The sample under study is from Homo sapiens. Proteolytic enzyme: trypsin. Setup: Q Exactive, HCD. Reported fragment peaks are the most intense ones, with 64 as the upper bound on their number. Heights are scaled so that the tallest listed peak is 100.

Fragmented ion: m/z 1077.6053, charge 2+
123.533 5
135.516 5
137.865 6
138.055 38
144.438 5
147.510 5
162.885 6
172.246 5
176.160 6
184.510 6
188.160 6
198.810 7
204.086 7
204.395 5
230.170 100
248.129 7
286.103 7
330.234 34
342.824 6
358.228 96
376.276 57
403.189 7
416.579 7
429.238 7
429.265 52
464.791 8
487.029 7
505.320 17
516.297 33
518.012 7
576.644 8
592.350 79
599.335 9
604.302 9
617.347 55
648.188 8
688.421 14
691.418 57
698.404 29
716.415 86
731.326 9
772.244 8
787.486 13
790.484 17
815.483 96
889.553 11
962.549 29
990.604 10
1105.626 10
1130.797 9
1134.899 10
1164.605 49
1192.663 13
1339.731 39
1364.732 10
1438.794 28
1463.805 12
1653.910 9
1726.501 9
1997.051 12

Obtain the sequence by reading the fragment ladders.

Charge 2+ and m/z 1077.6053 put the neutral mass of the precursor at 2153.196 Da.

The y ladder begins at 19.018 (water plus a proton) and is read from the C-terminus:
y1 376.276: +357.258 = K(+229.16)
y2 505.320: +129.044 = E
y3 592.350: +87.030 = S
y4 691.418: +99.068 = V
y5 790.484: +99.066 = V
y6 889.553: +99.069 = V
y7 990.604: +101.051 = T
y8 1105.626: +115.022 = D
y9 1192.663: +87.037 = S
y10 1339.731: +147.068 = F
y11 1438.794: +99.063 = V
MH+ minus the last y ion: 715.41 = unidentified residues

b series (read from the N-terminus; start 1.007, a proton):
b1 358.228: +357.221 = Q with the terminal +229.16
b2 429.265: +71.037 = A
b3 516.297: +87.032 = S
b4 617.347: +101.050 = T
b5 716.415: +99.068 = V
b6 815.483: +99.068 = V
b7 962.549: +147.066 = F
b9 1164.605: +202.056 = a gap that fits D + S (order open)
b11 1364.732: +200.127 = a gap that fits L/I + S, or T + V (order open)
b12 1463.805: +99.073 = V

The peptide (+229.16)-QASTVVFSDTVVVSEK(+229.16) is the match, with a theoretical mass of 2153.199 Da.

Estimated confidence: 0.99
Assigned peaks:
ion	m/z
tag ion	230.170
b1	358.228
b6	815.483
b5	716.415
y3	592.350
y1	376.276
y4	691.418
b4	617.347
b2	429.265
b9	1164.605
y10	1339.731
a1	330.234
b3	516.297
b5-H2O	698.404
b7	962.549
y11	1438.794
y2	505.320
y5	790.484
a5	688.421
a6	787.486
y9	1192.663
b12	1463.805
y6	889.553
y7	990.604
y8	1105.626
b11	1364.732
b4-H2O	599.335